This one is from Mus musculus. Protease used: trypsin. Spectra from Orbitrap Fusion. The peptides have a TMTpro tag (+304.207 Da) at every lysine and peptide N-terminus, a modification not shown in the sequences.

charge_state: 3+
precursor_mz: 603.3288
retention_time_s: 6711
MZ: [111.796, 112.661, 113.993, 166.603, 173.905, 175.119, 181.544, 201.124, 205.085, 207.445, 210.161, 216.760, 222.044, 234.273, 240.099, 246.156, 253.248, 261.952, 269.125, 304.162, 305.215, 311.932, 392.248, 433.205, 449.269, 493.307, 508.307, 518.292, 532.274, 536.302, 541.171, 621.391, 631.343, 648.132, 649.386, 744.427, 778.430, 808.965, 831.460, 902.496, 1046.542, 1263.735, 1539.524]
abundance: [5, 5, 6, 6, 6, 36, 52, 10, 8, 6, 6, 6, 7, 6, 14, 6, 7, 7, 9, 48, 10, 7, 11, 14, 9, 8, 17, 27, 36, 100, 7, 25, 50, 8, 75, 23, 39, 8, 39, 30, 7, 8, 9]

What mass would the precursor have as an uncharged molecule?
Using (m/z − 1.00728) × 3, the mass is 1806.965 Da.

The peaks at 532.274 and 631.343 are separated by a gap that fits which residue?
Gap of 99.069 observed, consistent with residue mass 99.068 for valine (V).

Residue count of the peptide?
Its length is 14 residues.

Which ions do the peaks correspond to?
175.119: y1
304.162: y2
433.205: y3
532.274: y4
631.343: y5
744.427: y6
831.460: y7
902.496: y8
392.248: b1
449.269: b2
536.302: b3
649.386: b4
778.430: b5
518.292: b3-H2O
1046.542: b8-H2O
508.307: a3
621.391: a4
201.124: internal SI
305.215: intact tag

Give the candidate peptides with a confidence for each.
SGSIEQASLVVEER (confidence 99%)

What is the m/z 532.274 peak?
Ion y4 is the peak at m/z 532.274: the last 4 residues (VEER), charge 1+.

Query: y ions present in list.
y1, y2, y3, y4, y5, y6, y7 and y8.